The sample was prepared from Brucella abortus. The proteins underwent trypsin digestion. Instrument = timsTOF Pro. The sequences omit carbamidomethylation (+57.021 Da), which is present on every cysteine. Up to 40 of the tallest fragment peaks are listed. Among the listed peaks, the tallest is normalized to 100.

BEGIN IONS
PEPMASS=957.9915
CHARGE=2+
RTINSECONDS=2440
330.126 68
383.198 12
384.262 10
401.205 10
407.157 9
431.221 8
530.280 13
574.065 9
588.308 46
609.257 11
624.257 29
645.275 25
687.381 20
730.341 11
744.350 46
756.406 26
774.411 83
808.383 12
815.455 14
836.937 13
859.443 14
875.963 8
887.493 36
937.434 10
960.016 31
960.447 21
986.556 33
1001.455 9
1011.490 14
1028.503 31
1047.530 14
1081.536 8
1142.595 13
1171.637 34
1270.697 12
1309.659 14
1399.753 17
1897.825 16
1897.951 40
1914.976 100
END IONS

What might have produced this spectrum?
{"EAEVSEVGQVLSVGDGIAR": "99%"}

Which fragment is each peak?
330.13 b3
588.31 y6
645.28 b6
687.38 y7
744.35 b7
756.41 y8-H2O
774.41 y8
887.49 y9
986.56 y10
1028.50 b10
1171.64 y12
1270.70 y13
1309.66 b13-H2O
1399.75 y14
1914.98 p

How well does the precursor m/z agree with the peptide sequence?
Theoretical m/z 957.9920; mass error -0.5 ppm.